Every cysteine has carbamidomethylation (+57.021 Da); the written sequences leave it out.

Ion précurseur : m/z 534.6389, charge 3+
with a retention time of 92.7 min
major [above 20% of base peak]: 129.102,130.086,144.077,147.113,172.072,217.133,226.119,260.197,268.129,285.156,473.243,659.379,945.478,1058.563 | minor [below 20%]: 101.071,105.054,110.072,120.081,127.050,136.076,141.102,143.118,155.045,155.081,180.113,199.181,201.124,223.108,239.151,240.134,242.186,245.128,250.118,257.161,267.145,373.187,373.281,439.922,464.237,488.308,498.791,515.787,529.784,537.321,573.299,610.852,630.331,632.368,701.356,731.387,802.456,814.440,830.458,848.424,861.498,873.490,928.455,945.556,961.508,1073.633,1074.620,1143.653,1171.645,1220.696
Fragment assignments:
147.113 → y1 +K
260.197 → y2 +L
373.281 → y3 +I
488.308 → y4 +D
1073.633 → y9
537.321 → y9++
1220.696 → y10 +F
610.852 → y10++
659.379 → y11++ +P
439.922 → y11+++
172.072 → b2 +NG
285.156 → b3 +I
129.102 → y1-H2O
130.086 → y1-NH3
242.186 → y2-H2O
155.045 → b2-NH3
267.145 → b3-H2O
268.129 → b3-NH3
144.077 → a2
257.161 → a3
201.124 → internal TV
217.133 → internal PF-CO
245.128 → internal PF
373.187 → internal PFQ
630.331 → internal PFQTR
731.387 → internal PFQTRT
101.071 → imm. Q
120.081 → imm. F
Top hit: NGIPFQTRTVDILK (very strong)
Chemical formula: C72H120N20O21; Theoretical neutral mass: 1600.8937 Da; From protein: Glutathione S-transferase theta-2 (Gstt2, Q61133); Position in protein: 24-37; Organism: Mus musculus; Measured neutral mass: 1600.895 Da; Residues the ladder does not order: N1-G2, Q6-V10

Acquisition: organism=Mus musculus. Conditions of this sample: fraction: SAX fraction pH 11. Enzyme: trypsin. Ion dissociation was performed by HCD.